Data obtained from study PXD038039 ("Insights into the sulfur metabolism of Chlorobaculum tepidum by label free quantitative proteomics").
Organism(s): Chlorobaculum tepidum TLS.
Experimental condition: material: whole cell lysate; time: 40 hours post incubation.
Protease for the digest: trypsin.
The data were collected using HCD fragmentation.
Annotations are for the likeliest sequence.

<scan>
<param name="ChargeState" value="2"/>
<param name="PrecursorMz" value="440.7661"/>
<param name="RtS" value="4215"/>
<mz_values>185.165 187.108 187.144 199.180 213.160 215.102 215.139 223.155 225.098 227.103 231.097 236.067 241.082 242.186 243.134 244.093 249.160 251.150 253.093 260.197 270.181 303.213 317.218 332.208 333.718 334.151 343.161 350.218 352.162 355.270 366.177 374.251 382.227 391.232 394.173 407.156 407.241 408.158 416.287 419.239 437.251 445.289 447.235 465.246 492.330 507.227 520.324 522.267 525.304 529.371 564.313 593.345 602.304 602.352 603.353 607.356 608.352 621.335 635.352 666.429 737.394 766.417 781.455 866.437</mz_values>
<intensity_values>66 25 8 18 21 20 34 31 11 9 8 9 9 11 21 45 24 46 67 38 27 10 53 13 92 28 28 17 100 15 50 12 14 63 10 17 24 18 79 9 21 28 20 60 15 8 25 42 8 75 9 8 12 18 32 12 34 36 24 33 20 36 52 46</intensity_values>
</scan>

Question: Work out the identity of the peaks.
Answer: 352.162 [b3], 333.718 [y6++], 416.287 [y4], 529.371 [y5], 253.093 [internal DH], 391.232 [y7++], 465.246 [b4], 317.218 [y3], 781.455 [y7], 366.177 [internal DHL], 251.150 [internal HL], 260.197 [y2], 621.335 [b6], 666.429 [y6], 223.155 [internal HL-CO], 334.151 [b3-H2O], 270.181 [internal LVG], 187.108 [a2], 407.241 [internal HLVG], 437.251 [a4], 215.102 [b2], 447.235 [b4-H2O], 350.218 [internal HLV], 382.227 [y7-H2O++], 242.186 [y2-H2O], 225.098 [internal DH-CO], 564.313 [b5], 593.345 [a6]

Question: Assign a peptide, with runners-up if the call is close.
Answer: VDHLVGLK
Estimated confidence: 99%
Probable second peptide in the scan: VILEEEYAAKR, 3+, precursor 440.91. Ions: 213.160 [b2], 303.213 [y2], 374.251 [y3], 445.289 [y4], 608.352 [y5], 737.394 [y6], 866.437 [y7]